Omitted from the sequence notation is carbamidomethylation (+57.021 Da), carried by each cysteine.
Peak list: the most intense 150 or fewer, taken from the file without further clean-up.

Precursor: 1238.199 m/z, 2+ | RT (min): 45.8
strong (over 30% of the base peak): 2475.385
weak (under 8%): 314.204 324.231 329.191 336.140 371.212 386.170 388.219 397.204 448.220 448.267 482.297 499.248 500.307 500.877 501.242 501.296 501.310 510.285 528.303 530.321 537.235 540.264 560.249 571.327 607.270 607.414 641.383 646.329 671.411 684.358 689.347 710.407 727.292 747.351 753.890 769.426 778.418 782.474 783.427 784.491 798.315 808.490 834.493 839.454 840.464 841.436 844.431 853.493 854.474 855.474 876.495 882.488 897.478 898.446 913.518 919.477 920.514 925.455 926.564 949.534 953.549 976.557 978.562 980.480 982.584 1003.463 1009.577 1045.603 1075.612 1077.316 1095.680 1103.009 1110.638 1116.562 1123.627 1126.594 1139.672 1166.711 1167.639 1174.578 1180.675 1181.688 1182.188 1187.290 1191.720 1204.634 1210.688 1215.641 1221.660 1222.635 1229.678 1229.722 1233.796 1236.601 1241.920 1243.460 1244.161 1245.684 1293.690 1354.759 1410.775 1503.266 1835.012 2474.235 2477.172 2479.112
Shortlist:
#1 DVISLLPHTFGEATPLLAVLPSGK, tentative, 60%
What each peak is: 388.22 y4, 397.20 b4-H2O, 500.31 a5, 501.31 y5, 510.29 b5-H2O, 528.30 b5, 641.38 b6, 646.33 b12-H2O^2, 671.41 y7, 784.49 y8, 976.56 b9, 1095.68 y11, 1123.63 b10, 1166.71 y12, 1180.68 y23^2, 1229.68 precursor-NH3^2, 1835.01 y18, 2475.39 precursor

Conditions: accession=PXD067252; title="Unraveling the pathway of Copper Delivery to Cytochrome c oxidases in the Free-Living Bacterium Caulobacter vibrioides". Origin (species): Caulobacter vibrioides NA1000. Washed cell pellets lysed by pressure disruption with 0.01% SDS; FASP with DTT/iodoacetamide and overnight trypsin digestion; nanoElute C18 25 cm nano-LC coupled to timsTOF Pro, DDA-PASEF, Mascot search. Sample details: strain: NA1000; material: whole cells. Digestion enzyme: trypsin. Acquisition instrument: timsTOF Pro.